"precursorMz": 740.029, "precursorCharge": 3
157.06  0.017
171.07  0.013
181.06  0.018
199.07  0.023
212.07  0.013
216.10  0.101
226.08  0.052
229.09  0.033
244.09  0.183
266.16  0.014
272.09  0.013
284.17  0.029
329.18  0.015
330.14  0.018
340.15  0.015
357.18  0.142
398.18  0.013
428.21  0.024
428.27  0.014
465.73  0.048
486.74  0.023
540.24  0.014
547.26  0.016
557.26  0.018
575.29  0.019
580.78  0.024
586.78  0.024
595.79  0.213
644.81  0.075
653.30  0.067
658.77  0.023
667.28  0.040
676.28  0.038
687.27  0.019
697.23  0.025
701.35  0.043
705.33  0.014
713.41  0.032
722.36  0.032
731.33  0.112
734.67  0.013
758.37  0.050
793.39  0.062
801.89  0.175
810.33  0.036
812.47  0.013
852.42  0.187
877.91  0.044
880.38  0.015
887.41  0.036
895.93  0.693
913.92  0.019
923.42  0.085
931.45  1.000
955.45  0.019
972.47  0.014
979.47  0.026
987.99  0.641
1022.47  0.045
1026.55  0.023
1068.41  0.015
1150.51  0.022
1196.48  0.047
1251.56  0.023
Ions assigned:
ion	m/z
y3 +RPR	428.27
y9	972.47
y9^2	486.74
y11^2 +ST	580.78
y12^2 +Q	644.81
y13^2 +L	701.35
y14^2 +N	758.37
y15^2 +S	801.89
y16^2 +T	852.42
y17^2 +S	895.93
y18^2 +A	931.45
y19^2 +L	987.99
b2 +NE	244.09
b3 +L	357.18
b4 +A	428.21
b20^2	1022.47
y9-17	955.45
y15-17^2	793.39
y17-17^2	887.41
y19-17^2	979.47
b2-18	226.08
b3-17	340.15
a2	216.10
a3	329.18
Potential peptides:
* NELASTSNLQSTPGSSSERPR (confidence 0.99)
Formula: C88H148N30O37 | Intensity explained: 74% | Precursor neutral mass: 2217.065 Da | Order taken from the database: N1-E2, S11-T12, P13-E18, R19-P20

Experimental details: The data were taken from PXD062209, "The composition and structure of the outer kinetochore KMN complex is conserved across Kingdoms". Organism(s): Arabidopsis thaliana. Sample conditions: material: cell suspension culture; extract: GSrhino affinity purification, on-bead digest. The proteins underwent trypsin digestion. Spectra from Q Exactive.